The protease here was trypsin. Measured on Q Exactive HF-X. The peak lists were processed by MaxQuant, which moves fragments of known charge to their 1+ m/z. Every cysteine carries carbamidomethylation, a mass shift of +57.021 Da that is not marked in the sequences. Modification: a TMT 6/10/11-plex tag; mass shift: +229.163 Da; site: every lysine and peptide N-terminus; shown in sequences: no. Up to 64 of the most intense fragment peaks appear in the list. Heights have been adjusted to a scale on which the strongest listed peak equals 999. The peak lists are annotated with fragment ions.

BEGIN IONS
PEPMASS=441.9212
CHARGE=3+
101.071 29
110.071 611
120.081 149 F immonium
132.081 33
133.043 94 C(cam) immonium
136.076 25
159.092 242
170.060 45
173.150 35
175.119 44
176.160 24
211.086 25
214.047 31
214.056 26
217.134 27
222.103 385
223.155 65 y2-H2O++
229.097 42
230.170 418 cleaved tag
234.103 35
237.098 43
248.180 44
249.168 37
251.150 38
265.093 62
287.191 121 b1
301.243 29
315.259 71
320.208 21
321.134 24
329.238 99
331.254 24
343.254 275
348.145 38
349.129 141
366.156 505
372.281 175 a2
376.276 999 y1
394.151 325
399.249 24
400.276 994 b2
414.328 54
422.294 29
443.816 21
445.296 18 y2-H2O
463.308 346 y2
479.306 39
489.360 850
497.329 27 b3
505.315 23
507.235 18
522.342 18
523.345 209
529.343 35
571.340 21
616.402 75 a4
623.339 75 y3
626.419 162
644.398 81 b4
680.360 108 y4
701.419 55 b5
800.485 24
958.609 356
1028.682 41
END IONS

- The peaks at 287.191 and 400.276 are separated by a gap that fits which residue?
  The two peaks differ by 113.085; this matches leucine or isoleucine (L/I), residue mass 113.084.

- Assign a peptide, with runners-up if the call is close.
  GLPFGCSK [99%]

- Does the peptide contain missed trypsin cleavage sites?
  Zero missed sites.